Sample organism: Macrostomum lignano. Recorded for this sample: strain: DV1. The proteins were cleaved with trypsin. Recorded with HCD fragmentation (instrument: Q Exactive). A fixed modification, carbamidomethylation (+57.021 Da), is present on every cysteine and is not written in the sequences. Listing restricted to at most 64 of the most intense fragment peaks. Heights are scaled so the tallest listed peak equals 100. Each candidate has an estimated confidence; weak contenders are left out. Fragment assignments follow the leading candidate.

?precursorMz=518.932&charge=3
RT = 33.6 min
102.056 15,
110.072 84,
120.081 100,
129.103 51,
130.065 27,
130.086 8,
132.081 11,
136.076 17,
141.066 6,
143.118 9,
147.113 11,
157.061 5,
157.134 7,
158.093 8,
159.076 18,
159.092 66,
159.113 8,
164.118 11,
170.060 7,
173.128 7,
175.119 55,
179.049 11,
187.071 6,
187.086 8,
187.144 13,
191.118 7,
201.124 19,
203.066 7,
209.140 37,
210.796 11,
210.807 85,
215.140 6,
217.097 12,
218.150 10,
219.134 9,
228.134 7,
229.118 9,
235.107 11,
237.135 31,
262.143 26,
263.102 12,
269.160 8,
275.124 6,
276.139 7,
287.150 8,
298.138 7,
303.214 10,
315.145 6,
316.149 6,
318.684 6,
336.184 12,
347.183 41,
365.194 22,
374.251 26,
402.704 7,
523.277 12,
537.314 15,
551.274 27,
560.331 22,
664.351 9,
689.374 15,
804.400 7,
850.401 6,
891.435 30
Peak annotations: y1 at 175.119; y2 at 303.214; y3 at 374.251; y4 at 560.331; y5 at 689.374; y6 at 804.400; y6^2+ at 402.704; y7 at 891.435; b2 at 237.135; b3 at 365.194; b4 at 551.274; b4^2+ at 276.139; b5 at 664.351; y1-NH3 at 158.093; y5-H2O^2+ at 336.184; b3-H2O at 347.183; a2 at 209.140; a4 at 523.277; internal IS-CO at 173.128; internal IS at 201.124; internal SD at 203.066; internal VQ at 228.134; internal QW-CO at 287.150; internal ISD-H2O at 298.138; internal QW at 315.145; internal ISD at 316.149; immonium E at 102.056; immonium H at 110.072; immonium W at 159.092
Putative peptide: HVQWISDEWAKR [99%]
Modified residues: none; Formula: C71H103N21O19; Theoretical neutral mass: 1553.7739 Da; Explained intensity: 52%; Bonds covered: 10 of 11; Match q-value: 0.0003; Residues whose order the peaks leave open: H1-V2